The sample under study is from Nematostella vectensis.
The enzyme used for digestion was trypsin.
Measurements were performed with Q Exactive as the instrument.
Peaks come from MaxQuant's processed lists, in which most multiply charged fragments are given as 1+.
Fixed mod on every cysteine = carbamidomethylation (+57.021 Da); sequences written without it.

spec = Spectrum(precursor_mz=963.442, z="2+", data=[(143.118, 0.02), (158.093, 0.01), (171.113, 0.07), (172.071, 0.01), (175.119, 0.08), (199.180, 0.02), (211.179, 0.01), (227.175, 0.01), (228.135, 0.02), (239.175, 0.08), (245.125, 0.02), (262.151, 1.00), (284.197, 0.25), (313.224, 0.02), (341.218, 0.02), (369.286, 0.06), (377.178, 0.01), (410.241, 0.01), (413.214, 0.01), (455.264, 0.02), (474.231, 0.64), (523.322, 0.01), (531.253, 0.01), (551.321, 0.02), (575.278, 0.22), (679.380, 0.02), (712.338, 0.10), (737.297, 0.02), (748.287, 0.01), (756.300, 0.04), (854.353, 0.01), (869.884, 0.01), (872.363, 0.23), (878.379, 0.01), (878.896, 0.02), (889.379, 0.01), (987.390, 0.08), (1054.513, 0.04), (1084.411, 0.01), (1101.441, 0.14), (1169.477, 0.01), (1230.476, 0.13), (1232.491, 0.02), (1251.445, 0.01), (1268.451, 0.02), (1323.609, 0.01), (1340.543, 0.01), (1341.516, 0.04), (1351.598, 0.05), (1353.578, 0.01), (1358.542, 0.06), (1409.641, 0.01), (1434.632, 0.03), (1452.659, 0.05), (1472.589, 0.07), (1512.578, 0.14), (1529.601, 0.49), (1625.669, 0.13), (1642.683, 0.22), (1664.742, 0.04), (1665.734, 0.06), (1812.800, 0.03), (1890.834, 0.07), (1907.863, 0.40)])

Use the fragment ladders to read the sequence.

Charge 2+ and m/z 963.442 put the neutral mass of the precursor at 1924.869 Da.

The y series goes from the C-terminus, and its starting value is water plus a proton (19.018):
y1 175.119: +156.101 = R
y2 262.151: +87.032 = S
y3 377.178: +115.027 = D
y4 474.231: +97.053 = P
y5 575.278: +101.047 = T
y6 712.338: +137.060 = H
y7 872.363: +160.025 = C(+57.02)
y8 987.390: +115.027 = D
y9 1101.441: +114.051 = N
y10 1230.476: +129.035 = E
y11 1358.542: +128.066 = Q
y12 1472.589: +114.047 = N
y13 1529.601: +57.012 = G
y14 1642.683: +113.082 = L/I
y16 1812.800: +170.117 = a gap, perhaps A + V, or G + L/I
Going from the last y ion to the whole peptide (MH+): 113.08 = L/I

Starting from a proton (1.007), the b series reads from the N-terminus:
b2 171.113: +170.106 = a gap, perhaps A + V, or G + L/I
b3 284.197: +113.084 = L/I
b(n) 1054.513: +770.316 = an unresolved gap
b(n) 1351.598: +297.085 = a gap, perhaps C(+57.02) + H
b(n) 1452.659: +101.061 = T
b(n) 1664.742: +212.083 = a gap, perhaps D + P
From the end of the b ladder to the whole peptide (MH+, less water): 243.12 = a gap, perhaps D + K, or R + S

Given the precursor mass, the b ion at 171.113 and the y ion at 1812.800 break bonds that are 57.03 apart: G

Answer: the peptide is IGIIGNQENDCHTPDSR, with calculated mass 1924.870 Da. The mass differences alone cannot distinguish L from I.

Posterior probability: 99%
Fragment annotation:
| m/z | ion |
|---|---|
| 143.118 | a2 |
| 158.093 | y1-17 |
| 171.113 | b2 |
| 172.071 | internal GN |
| 175.119 | y1 |
| 199.180 | internal II-28 |
| 227.175 | internal II |
| 245.125 | y2-17 |
| 262.151 | y2 |
| 284.197 | b3 |
| 341.218 | internal GIIG |
| 377.178 | y3 |
| 413.214 | internal IGNQ |
| 474.231 | y4 |
| 551.321 | b6-17 |
| 575.278 | y5 |
| 679.380 | b7-17 |
| 712.338 | y6 |
| 756.300 | y13-18^2 |
| 854.353 | y7-18 |
| 869.884 | y15-17^2 |
| 872.363 | y7 |
| 878.379 | y15^2 |
| 987.390 | y8 |
| 1054.513 | b10 |
| 1084.411 | y9-17 |
| 1101.441 | y9 |
| 1230.476 | y10 |
| 1323.609 | a12 |
| 1340.543 | y11-18 |
| 1341.516 | y11-17 |
| 1351.598 | b12 |
| 1358.542 | y11 |
| 1434.632 | b13-18 |
| 1452.659 | b13 |
| 1472.589 | y12 |
| 1512.578 | y13-17 |
| 1529.601 | y13 |
| 1625.669 | y14-17 |
| 1642.683 | y14 |
| 1664.742 | b15 |
| 1665.734 | b15 13C |
| 1812.800 | y16 |